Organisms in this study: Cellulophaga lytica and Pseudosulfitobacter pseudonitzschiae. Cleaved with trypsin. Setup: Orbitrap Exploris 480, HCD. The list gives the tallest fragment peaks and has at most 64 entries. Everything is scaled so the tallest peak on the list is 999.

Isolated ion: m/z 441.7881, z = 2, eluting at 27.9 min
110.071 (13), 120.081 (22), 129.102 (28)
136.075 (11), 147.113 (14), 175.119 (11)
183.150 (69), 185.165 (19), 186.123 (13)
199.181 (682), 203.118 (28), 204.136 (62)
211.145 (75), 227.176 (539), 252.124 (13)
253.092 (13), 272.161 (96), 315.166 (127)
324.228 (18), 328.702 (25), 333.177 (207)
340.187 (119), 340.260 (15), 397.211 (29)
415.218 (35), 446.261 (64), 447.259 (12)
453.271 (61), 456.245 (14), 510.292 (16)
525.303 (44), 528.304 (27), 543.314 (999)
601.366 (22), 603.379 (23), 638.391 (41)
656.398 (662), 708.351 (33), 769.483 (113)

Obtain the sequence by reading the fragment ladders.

Taking the precursor at m/z 441.7881 with its charge of 2+, we get a neutral mass of 881.562 Da.

The y-ion series, read from the C-terminus, with a start of 19.018 (water plus a proton):
y1 147.113: +128.095 = K
y2 204.136: +57.023 = G
y3 333.177: +129.041 = E
y4 446.261: +113.084 = L/I
y5 543.314: +97.053 = P
y6 656.398: +113.084 = L/I
y7 769.483: +113.085 = L/I
End of the y ladder to MH+: 113.09 = L/I

The b ladder begins at 1.007 (a proton) and is read from the N-terminus:
b2 227.176: +226.169 = tentatively L/I + L/I
b3 340.260: +113.084 = L/I

IIIPIEGK matches; calculated mass 881.559 Da. Caveat: nothing in these steps tells L from I.

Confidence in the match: 99%
Peak assignments: [(129.102, "y1-H2O"), (147.113, "y1"), (183.150, "internal IP-CO"), (186.123, "y2-H2O"), (199.181, "a2"), (204.136, "y2"), (211.145, "internal IP"), (227.176, "b2"), (272.161, "y5^2"), (315.166, "y3-H2O"), (324.228, "internal IIP"), (328.702, "y6^2"), (333.177, "y3"), (340.187, "internal PIE"), (340.260, "b3"), (397.211, "internal PIEG"), (446.261, "y4"), (453.271, "internal IPIE"), (525.303, "y5-H2O"), (543.314, "y5"), (638.391, "y6-H2O"), (656.398, "y6"), (769.483, "y7")]